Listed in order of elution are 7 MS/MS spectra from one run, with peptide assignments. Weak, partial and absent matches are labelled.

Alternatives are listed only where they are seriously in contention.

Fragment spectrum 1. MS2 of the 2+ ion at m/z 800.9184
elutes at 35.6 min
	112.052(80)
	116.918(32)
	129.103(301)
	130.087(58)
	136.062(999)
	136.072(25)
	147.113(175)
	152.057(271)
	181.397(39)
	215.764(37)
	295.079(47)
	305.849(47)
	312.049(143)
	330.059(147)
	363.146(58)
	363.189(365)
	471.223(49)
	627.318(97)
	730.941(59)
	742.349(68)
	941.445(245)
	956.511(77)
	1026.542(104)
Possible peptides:
  INRAGDDAAGLAISEK [90%]
Peak labels: 363.19 y3, 129.10 y1-H2O, 941.45 b10, 147.11 y1, 627.32 b6, 956.51 y10-H2O, 742.35 b7, 130.09 y1-NH3, 471.22 b10^2+

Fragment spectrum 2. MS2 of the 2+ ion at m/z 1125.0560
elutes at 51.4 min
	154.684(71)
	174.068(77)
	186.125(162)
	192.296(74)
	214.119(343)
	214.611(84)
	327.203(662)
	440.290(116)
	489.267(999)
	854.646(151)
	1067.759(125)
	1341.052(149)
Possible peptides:
  NVLIAAASGNDGENALSYPASSK [60%]
Peak labels: 489.27 y5, 327.20 b3, 214.12 b2, 186.13 a2, 440.29 b4

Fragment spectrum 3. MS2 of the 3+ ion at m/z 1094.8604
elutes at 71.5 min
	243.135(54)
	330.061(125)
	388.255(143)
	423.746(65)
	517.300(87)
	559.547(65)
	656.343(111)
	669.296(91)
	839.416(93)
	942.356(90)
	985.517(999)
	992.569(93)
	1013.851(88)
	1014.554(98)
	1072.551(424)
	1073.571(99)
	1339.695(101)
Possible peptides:
  ELGFNLVGYGC[Carbamidomethyl]TTC[Carbamidomethyl]IGNSGPLSPEIEEAVAK [60%]
Peak labels: 985.52 y9, 1072.55 y10, 388.26 y4, 656.34 b6-H2O, 1339.70 y13, 517.30 y5, 243.14 b2

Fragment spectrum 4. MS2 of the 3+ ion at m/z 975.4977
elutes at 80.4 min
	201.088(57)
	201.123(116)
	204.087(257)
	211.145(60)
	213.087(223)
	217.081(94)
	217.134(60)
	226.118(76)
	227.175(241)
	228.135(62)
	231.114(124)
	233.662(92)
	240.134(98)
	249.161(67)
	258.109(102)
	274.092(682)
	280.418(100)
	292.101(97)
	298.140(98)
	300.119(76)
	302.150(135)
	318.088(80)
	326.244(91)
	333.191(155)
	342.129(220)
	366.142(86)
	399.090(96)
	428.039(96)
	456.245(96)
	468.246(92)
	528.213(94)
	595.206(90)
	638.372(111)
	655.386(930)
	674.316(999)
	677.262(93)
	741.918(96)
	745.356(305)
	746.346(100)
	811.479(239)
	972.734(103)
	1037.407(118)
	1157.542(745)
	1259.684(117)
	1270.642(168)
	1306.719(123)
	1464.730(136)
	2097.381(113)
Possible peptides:
  LLVINNFYGTEAAFTLPDSLAPDEWK [90%]
Peak labels: 674.32 y5, 1157.54 y10, 745.36 y6, 227.18 b2, 342.13 internal PDE, 1270.64 y11, 333.19 y2, 528.21 internal PDEW, 326.24 b3, 300.12 internal PDS

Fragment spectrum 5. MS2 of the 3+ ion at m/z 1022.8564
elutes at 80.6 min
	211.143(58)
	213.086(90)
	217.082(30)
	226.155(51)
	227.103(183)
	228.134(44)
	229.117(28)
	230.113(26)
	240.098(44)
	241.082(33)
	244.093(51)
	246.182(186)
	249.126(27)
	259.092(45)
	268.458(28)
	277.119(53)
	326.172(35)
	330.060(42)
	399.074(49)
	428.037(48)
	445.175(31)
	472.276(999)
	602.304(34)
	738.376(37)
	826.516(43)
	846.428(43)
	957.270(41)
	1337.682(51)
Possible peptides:
  LGVTSGSATAFSEELGTEEFVQQLLPEVK [60%]
Peak labels: 472.28 y4, 246.18 y2, 227.10 internal PE, 211.14 internal LP, 277.12 internal EF, 259.09 internal EE, 228.13 internal VQ, 826.52 y7, 326.17 internal PEV, 602.30 b7, 241.08 internal EE-H2O, 217.08 internal SE, 229.12 internal EV

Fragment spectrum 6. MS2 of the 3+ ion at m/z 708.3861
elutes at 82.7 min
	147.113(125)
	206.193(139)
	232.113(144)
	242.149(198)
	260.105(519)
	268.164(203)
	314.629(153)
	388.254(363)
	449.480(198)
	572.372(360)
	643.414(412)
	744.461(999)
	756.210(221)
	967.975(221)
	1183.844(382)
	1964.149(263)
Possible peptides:
  VC[Carbamidomethyl]VATLSDIYSGITAAIGALK [90%]
Peak labels: 744.46 y8, 260.11 b2, 643.41 y7, 388.25 y4, 572.37 y6, 242.15 internal AIG, 232.11 a2, 147.11 y1

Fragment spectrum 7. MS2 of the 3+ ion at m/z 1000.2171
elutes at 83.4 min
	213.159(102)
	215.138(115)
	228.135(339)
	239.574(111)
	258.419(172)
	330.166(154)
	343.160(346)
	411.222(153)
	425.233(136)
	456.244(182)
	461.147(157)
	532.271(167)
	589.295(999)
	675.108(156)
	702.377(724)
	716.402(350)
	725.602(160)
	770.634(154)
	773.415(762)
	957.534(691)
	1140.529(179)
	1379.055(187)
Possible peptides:
  NLDLFLLVITDILENDSLALAIGNEAAK [90%]
Peak labels: 589.30 y6, 773.42 y8, 702.38 y7, 957.53 y10, 716.40 b6, 343.16 b3, 228.14 b2, 456.24 b4, 532.27 y5, 330.17 internal ITD, 215.14 internal IT, 213.16 internal LV

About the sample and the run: The sample: organism: Bacillus sp. The digesting enzyme was trypsin.